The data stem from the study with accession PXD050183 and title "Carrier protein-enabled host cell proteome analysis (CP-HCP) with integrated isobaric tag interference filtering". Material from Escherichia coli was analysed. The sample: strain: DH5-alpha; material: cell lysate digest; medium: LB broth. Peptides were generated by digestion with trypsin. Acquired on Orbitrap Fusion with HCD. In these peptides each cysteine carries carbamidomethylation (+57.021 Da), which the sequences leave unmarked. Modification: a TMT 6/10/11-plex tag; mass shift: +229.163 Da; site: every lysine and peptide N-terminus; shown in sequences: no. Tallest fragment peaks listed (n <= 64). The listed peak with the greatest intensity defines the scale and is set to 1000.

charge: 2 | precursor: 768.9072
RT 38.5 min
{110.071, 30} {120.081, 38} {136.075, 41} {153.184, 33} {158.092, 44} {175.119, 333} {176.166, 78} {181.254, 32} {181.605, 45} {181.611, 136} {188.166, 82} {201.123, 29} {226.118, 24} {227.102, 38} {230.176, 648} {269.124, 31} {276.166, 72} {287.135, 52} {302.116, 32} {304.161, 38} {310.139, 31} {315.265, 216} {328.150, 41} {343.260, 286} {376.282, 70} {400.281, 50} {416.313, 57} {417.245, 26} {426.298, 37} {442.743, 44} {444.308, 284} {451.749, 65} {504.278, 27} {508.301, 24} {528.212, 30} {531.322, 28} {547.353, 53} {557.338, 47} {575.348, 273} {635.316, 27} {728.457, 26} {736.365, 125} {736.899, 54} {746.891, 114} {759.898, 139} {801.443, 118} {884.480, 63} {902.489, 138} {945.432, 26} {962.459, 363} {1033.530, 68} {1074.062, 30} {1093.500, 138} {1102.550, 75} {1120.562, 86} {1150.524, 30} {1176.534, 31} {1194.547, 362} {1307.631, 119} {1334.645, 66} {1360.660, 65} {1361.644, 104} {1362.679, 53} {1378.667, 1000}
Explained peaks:
962.459 → y8
1194.547 → y10
175.119 → y1
343.260 → b1
444.308 → b2
575.348 → b3
315.265 → a1
759.898 → parent-18^2+
1093.500 → y9
902.489 → b6
736.365 → y6
801.443 → b5
1120.562 → b8
1102.550 → b8-18
1033.530 → b7
884.480 → b6-18
416.313 → a2
547.353 → a3
1362.679 → b10
287.135 → y2-17
557.338 → b3-18
158.092 → y1-17
328.150 → int. PET
227.102 → int. PE
304.161 → y2
426.298 → b2-18
1176.534 → y10-18
310.139 → int. PET-18
201.123 → int. SI
635.316 → y5
504.278 → y4
945.432 → y8-17
417.245 → y3
Putative peptide: LTMPETMSIER 99%
PTMs: only the fixed ones
Molecular formula: C62[13C]4H114N15[15N]O21S2
Share of listed intensity explained: 53%
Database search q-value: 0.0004
Protein match: Cysteine synthase A (cysK, P0ABK6)
Residues: 90-100
Species: Escherichia coli
Measured neutral mass: 1535.800 Da
Termini: one end was not made by the enzyme